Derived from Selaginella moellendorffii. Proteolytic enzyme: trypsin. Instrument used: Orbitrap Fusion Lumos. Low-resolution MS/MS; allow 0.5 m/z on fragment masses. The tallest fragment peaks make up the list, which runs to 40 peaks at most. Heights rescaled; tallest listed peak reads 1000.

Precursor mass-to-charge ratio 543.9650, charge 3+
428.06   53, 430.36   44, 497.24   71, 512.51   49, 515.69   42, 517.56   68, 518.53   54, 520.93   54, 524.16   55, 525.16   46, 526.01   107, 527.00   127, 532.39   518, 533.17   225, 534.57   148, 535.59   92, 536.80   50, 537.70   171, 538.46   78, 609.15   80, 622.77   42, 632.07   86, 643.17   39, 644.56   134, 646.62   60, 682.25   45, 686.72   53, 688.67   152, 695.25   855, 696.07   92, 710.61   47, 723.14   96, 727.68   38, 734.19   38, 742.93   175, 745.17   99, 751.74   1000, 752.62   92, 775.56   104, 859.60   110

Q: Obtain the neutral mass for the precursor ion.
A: 1628.873 Da, found by subtracting 1.00728 from the m/z and multiplying the difference by 3.

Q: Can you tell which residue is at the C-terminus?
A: Lysine, symbol K.

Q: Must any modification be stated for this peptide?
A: No, none.

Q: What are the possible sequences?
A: KLTAIAEKEEQQNK (0.99)

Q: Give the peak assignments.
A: y4 at 517.56; y5 +E at 646.62; y6 +E at 775.56; y10 2+ at 609.15; y11 2+ +A at 644.56; y12 2+ +T at 695.25; y13 2+ +L at 751.74; b7 at 727.68